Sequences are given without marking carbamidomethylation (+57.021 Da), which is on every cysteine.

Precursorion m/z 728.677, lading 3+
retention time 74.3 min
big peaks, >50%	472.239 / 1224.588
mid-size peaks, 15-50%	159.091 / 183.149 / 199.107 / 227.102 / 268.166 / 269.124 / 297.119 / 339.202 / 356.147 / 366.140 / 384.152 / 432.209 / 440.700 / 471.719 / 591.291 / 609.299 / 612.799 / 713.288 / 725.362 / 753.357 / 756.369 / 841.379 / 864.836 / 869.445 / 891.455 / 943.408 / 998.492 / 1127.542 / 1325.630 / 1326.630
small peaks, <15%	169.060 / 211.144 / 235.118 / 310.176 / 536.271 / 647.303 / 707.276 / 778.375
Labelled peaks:
472.239 → y5
609.299 → y6 +H
756.369 → y7 +F
869.445 → y8 +L
998.492 → y9 +E
1127.542 → y10 +E
1224.588 → y11 +P
612.799 → y11(2+)
1325.630 → y12 +T
591.291 → y6-18
169.060 → b2-17
297.119 → b4-17
384.152 → b5-17
713.288 → b8-18
841.379 → b9-18
943.408 → b10-17
471.719 → b10-18(2+)
183.149 → int(PL-28)
199.107 → int(TP)
211.144 → int(PL)
227.102 → int(PE)
235.118 → int(HP)
268.166 → int(PLG)
339.202 → int(PLGA)
356.147 → int(PEE)
432.209 → int(SDKT)
753.357 → int(PEELFH)
1326.630 → y12 iso1
Likeliest peptide: QGGASQSDKTPEELFHPLGAD
How sure: very likely
Alternatives: nothing close
Chemical formula: C93H142N26O35
Calculated mass: 2183.0131 Da
Explained intensity: 78%
Protein match: Solute carrier family 2, facilitated glucose transporter member 1 (SLC2A1, P11166)
Organism: Homo sapiens
Peptide ends: one end was not made by the enzyme

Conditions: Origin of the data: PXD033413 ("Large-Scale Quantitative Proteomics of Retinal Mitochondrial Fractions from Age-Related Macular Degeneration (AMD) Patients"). Material from Homo sapiens was analysed. Protease: trypsin. The experiment used Orbitrap Fusion Lumos as its mass spectrometer.